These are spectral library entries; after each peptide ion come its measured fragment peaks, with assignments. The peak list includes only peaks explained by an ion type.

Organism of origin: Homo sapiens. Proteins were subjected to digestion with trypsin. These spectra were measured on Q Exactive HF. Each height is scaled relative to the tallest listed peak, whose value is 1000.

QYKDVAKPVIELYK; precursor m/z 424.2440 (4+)
861.501, 66 = y7
816.422, 72 = b7-NH3
815.431, 24 = b7-H2O
764.448, 29 = y6
705.365, 23 = b6
688.335, 80 = b6-NH3
665.385, 84 = y5
617.296, 87 = b5-NH3
552.300, 176 = y4
534.290, 161 = y4-H2O
518.224, 192 = b4-NH3
506.284, 131 = b9-H2O(2+)
457.245, 38 = b8-NH3(2+)
414.235, 22 = int KDVA
325.222, 65 = int KPV
310.213, 31 = int PVI
310.176, 363 = y2
292.165, 66 = y2-H2O
274.117, 24 = b2-H2O
259.121, 24 = b4-H2O(2+)
147.113, 333 = y1
136.076, 398 = immonium Y
130.087, 230 = y1-NH3
129.102, 1000 = y1-H2O
102.055, 121 = immonium E
Probability: 0.99